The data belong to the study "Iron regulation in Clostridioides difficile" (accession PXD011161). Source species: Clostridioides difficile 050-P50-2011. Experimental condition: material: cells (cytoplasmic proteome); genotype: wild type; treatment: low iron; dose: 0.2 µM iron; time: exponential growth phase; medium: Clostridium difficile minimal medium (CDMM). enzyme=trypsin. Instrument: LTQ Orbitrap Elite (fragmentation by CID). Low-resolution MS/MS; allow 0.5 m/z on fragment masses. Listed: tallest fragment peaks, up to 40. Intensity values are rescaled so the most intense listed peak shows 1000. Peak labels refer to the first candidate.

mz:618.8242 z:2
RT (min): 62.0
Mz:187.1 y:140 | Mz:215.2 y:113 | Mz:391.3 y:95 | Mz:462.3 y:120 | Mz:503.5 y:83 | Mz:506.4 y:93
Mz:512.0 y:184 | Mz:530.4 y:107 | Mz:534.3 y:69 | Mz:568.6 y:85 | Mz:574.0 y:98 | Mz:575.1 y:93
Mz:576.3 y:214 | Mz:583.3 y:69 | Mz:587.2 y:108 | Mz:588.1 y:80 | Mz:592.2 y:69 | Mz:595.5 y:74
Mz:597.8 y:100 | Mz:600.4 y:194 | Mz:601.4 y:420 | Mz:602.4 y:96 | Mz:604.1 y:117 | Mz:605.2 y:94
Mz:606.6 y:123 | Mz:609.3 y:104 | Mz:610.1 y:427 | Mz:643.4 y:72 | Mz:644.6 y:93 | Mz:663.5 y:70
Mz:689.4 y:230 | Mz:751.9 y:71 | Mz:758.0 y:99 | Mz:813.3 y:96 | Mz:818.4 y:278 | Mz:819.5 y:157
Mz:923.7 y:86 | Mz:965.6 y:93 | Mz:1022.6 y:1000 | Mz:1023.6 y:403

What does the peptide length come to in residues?
The peptide is 11 residues long.

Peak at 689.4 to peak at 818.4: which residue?
The match is glutamate (E): gap 129.0, residue mass 129.0.

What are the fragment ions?
462.3: y4 | 576.3: y5 +N | 689.4: y6 +L | 818.4: y7 +E | 965.6: y8 +F | 1022.6: y9 +G | 512.0: y9++ | 568.6: y10++ +I | 215.2: b2 +TI | 530.4: b5-H2O | 643.4: b6-H2O | 187.1: a2 | 391.3: a4 | 610.1: prec-H2O++ | 819.5: y7 isotope | 1023.6: y9 isotope

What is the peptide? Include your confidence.
TIGFELNGMVR, probability 0.99

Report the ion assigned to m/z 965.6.
That peak, m/z 965.6, is y8: the last 8 residues (FELNGMVR), charge 1+.

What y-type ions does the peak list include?
y4, y5, y6, y7, y8, y9 and y10.

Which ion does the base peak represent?
m/z 1022.6 is assigned as y9, that is, the last 9 residues (GFELNGMVR), charge 1+.